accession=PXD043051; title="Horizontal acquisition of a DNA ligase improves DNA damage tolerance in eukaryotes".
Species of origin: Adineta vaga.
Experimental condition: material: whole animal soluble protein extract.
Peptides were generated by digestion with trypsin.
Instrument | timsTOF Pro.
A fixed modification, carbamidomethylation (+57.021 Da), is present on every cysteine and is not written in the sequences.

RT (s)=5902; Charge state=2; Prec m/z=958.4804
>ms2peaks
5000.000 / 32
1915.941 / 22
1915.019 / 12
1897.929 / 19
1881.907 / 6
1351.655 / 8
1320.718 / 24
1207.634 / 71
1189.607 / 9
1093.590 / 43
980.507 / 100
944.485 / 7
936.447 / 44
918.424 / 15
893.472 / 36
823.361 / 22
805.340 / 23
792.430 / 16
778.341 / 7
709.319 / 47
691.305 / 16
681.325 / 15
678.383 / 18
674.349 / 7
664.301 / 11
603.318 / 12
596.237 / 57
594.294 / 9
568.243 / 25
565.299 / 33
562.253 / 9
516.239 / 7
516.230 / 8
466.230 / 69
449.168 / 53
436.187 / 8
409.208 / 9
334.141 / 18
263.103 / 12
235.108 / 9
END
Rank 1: DFADFLNLSTNLVGFDK [0.99]
PTMs: none
Molecular formula: C88H130N20O28
Monoisotopic mass: 1914.9363 Da
Explained intensity: 79%
Bond coverage: 13 of 16
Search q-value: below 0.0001
Observed mass: 1914.946 Da
Order taken from the database: D1-F2, F15-K17
Peaks accounted for:
235.108: a2
263.103: b2
334.141: b3
409.208: y3
449.168: b4
466.230: y4
565.299: y5
568.243: a5
596.237: b5
678.383: y6
681.325: a6
691.305: b6-18
709.319: b6
792.430: y7
823.361: b7
893.472: y8
936.447: b8
980.507: y9
1093.590: y10
1207.634: y11
1320.718: y12
1351.655: b12
1915.941: precursor